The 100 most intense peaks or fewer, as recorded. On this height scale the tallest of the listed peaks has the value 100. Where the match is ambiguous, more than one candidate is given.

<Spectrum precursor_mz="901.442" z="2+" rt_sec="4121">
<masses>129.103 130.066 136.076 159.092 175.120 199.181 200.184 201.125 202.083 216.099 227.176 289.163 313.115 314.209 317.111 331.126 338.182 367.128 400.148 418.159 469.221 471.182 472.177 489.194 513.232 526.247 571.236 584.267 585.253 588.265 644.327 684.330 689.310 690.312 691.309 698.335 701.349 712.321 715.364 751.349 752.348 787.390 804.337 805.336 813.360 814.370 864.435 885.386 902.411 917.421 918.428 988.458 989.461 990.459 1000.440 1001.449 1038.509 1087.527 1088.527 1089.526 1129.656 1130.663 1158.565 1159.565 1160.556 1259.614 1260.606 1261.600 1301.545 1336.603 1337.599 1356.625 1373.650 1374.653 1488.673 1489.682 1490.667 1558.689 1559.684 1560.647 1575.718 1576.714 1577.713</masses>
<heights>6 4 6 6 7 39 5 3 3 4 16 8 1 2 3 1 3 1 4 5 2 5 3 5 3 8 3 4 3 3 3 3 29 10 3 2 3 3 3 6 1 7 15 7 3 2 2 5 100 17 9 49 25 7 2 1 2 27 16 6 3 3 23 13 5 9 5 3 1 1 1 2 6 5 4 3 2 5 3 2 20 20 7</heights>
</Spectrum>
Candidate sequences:
  IISDNTAVALDYGMYR, probability 0.99
Modifications: none; Molecular formula: C79H124N20O26S; Matched intensity: 68%; Backbone bonds with an ion: 14 of 15; Protein match: Heat shock protein 110 (PF3D7_0708800, Q8IC01); Residues: 170-185; Protein's organism: Plasmodium falciparum; Precursor neutral mass: 1800.869 Da
Fragment annotation:
- Y immonium, 136.076
- y1+, 175.120
- a2+, 199.181
- a2+ isotope, 200.184
- int IS, 201.125
- int NT, 216.099
- b2+, 227.176
- int DNT-H2O, 313.115
- b3+, 314.209
- int SDN, 317.111
- int DNT, 331.126
- y2+, 338.182
- int SDNT, 418.159
- y3+, 469.221
- y4+, 526.247
- b6+, 644.327
- y5+, 689.310
- y5+ isotope, 690.312
- y5+ 2nd isotope, 691.309
- b7-NH3+, 698.335
- b7+, 715.364
- y6+, 804.337
- y6+ isotope, 805.336
- y7+, 917.421
- y7+ isotope, 918.428
- y8+, 988.458
- y8+ isotope, 989.461
- y8+ 2nd isotope, 990.459
- y9+, 1087.527
- y9+ isotope, 1088.527
- y9+ 2nd isotope, 1089.526
- y10+, 1158.565
- y10+ isotope, 1159.565
- y11+, 1259.614
- y11+ isotope, 1260.606
- y11+ 2nd isotope, 1261.600
- y12-NH3+, 1356.625
- y12+, 1373.650
- y12+ isotope, 1374.653
- y13+, 1488.673
- y13+ isotope, 1489.682
- y14-NH3+, 1558.689
- y14-NH3+ isotope, 1559.684
- y14+, 1575.718
- y14+ isotope, 1576.714
- y14+ 2nd isotope, 1577.713

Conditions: Derived from Plasmodium falciparum 3D7. Recorded for this sample: strain: 3D7. The protein sample was treated with trypsin for digestion. Acquired on Q Exactive HF-X with HCD.